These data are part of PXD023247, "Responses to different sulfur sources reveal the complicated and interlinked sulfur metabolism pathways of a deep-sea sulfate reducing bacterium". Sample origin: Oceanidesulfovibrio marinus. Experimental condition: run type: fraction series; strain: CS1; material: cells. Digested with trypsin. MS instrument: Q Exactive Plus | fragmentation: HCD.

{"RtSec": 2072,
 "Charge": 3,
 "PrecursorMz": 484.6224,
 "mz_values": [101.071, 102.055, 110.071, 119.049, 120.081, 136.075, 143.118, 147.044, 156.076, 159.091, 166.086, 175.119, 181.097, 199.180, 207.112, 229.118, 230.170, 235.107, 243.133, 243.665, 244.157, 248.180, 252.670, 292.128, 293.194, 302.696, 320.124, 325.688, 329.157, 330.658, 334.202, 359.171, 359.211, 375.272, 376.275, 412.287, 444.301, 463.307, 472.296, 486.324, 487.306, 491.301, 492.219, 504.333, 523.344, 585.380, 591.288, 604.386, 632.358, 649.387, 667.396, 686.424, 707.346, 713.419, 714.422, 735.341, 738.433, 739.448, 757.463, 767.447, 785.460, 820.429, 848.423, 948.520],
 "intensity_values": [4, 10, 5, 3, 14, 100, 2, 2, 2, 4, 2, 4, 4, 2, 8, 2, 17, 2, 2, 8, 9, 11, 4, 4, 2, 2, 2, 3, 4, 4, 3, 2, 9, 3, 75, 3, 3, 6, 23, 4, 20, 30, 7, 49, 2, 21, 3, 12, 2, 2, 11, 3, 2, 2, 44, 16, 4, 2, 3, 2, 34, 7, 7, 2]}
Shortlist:
- [+229.1629]-EILEAYQK[+229.1629] (0.99)
Molecular formula: C61[13C]8H112N12[15N]2O19 | Calculated monoisotopic mass: 1450.8437 Da | Matched intensity: 72% | Species: Oceanidesulfovibrio marinus | Observed mass: 1450.845 Da | Residues whose order the peaks leave open: none
Identified fragments:
mz,ion
136.075,Imm-Y
376.275,y1
504.333,y2
714.422,b4
785.460,b5
472.296,b2
585.380,b3
487.306,y2-17
230.170,intact tag
667.396,y3
102.055,Imm-E
359.211,b1
244.157,y2-17^2
207.112,int(AY-28)
101.071,Imm-Q
486.324,y2-18
292.128,int(YQ)
738.433,y4
252.670,y2^2
686.424,a4
444.301,a2
334.202,y3^2
325.688,y3-17^2
757.463,a5
235.107,int(AY)
649.387,y3-18
767.447,b5-18
243.133,int(LE)
948.520,b6